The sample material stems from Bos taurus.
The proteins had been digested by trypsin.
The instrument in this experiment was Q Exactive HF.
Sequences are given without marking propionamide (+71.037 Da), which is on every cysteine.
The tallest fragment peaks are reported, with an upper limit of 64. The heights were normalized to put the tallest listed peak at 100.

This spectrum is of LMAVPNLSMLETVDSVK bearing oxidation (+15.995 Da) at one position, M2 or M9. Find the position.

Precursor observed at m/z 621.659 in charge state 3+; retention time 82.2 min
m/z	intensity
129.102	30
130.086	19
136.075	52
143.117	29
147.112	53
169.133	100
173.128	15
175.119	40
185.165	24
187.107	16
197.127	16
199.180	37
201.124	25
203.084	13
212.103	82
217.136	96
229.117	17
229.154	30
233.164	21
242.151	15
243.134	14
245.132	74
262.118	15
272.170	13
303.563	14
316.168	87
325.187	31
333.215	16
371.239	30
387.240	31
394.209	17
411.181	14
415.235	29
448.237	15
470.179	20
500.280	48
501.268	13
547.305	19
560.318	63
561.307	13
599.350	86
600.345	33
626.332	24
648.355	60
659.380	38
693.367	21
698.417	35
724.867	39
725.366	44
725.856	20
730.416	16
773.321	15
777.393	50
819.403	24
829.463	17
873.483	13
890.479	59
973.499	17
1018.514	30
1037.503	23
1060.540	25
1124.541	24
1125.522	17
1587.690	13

The evidence from b2 at 245.132, b4 at 415.235 and y13++ at 724.867 fits M9 and not M2. The peptide is LMAVPNLSM(+15.99)LETVDSVK, with the modification on M9.

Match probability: 99%
Fragment annotation:
| m/z | ion |
|---|---|
| 129.102 | y1-H2O |
| 130.086 | y1-NH3 |
| 147.112 | y1 |
| 217.136 | a2 |
| 229.154 | y2-NH3 |
| 245.132 | b2 |
| 316.168 | b3 |
| 325.187 | PNL internal |
| 333.215 | y3 |
| 387.240 | a4 |
| 415.235 | b4 |
| 448.237 | y4 |
| 547.305 | y5 |
| 626.332 | b6 |
| 648.355 | y6 |
| 724.867 | y13++ |
| 725.366 | y13++ iso1 |
| 777.393 | y7 |
| 890.479 | y8 |
| 1037.503 | y9 |
| 1124.541 | y10 |